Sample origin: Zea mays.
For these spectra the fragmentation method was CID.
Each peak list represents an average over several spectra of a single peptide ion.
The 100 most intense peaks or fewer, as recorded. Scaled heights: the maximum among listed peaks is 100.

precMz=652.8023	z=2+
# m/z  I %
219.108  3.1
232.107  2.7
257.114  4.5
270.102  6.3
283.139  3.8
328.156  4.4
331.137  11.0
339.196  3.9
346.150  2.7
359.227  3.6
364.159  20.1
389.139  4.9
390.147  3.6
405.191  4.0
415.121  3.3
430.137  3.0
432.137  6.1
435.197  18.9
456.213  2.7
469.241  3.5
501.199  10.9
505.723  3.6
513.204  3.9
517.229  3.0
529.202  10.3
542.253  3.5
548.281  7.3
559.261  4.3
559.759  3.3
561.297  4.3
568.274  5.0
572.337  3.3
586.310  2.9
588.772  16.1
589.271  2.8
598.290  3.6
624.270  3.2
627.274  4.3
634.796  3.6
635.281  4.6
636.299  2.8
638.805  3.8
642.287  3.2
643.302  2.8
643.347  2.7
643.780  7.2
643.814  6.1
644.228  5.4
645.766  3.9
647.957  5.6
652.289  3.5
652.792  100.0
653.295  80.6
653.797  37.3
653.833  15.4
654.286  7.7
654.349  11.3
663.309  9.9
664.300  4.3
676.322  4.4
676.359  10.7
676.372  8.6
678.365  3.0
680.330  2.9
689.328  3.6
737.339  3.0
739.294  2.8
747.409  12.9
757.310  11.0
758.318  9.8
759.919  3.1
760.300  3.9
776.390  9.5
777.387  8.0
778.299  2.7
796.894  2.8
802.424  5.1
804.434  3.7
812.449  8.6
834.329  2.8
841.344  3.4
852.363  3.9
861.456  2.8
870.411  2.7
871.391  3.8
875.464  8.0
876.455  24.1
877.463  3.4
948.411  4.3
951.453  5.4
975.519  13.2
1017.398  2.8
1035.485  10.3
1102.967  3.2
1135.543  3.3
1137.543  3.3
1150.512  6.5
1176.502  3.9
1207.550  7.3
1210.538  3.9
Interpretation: PGDC(cam)VLDLAC(cam)GK (very high)
Formula: C53H89N15O19S2 | Theoretical neutral mass: 1303.5901 Da | Explained intensity: 48% | Cleavages seen: 9 of 11
Fragment annotation:
mz,ion
652.792,p²⁺
653.295,p²⁺ iso1
653.797,p²⁺ iso2
364.159,y3
435.197,y4
757.310,b7
1035.485,y9
529.202,b5
663.309,y6
758.318,b7 iso1
776.390,y7
875.464,y8
777.387,y7 iso1
1207.550,y11
548.281,y5
1150.512,y10
270.102,b3
624.270,b6-H2O
642.287,b6
430.137,b4
739.294,b7-H2O
346.150,y3-H2O